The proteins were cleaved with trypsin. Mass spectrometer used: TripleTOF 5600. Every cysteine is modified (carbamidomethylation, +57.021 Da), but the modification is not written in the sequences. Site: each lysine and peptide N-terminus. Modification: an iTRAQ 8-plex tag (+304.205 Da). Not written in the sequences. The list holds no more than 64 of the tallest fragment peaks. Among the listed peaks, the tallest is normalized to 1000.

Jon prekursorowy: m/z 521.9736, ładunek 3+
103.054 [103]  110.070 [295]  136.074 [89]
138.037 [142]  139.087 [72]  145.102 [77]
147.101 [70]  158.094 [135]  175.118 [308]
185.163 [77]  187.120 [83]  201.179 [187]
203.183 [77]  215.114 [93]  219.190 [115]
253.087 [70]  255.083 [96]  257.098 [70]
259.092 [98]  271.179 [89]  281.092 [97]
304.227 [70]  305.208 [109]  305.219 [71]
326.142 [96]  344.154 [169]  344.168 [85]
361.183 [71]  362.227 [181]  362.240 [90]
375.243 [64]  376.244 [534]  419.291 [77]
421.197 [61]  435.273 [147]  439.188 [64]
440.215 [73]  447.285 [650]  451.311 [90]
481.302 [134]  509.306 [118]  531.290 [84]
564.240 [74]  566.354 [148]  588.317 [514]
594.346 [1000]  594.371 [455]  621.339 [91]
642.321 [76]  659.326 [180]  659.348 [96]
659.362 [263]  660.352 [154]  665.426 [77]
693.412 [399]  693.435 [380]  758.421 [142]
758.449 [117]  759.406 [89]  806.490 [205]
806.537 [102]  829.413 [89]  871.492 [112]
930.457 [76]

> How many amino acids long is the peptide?
The peptide is 13 residues long.

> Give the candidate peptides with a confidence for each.
AAFVLVAGGLGER, firm, 99%

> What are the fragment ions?
175.118 = y1 +R; 361.183 = y3 +GE; 531.290 = y5 +GL; 588.317 = y6 +G; 659.348 = y7 +A; 758.421 = y8 +V; 871.492 = y9 +L; 376.244 = b1 +A; 447.285 = b2 +A; 594.346 = b3 +F; 693.435 = b4 +V; 158.094 = y1-NH3; 344.154 = y3-NH3; 642.321 = y7-NH3; 419.291 = a2; 566.354 = a3; 665.426 = a4

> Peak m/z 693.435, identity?
m/z 693.435 is due to b4, that is, the first 4 residues (AAFV), charge 1+.

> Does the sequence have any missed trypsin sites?
No site was missed.

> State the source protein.
UTP-monosaccharide-1-phosphate uridylyltransferase (Ahy_A08g038181, A0A445BST8), residues 118 to 130 (shared; other genes: 1).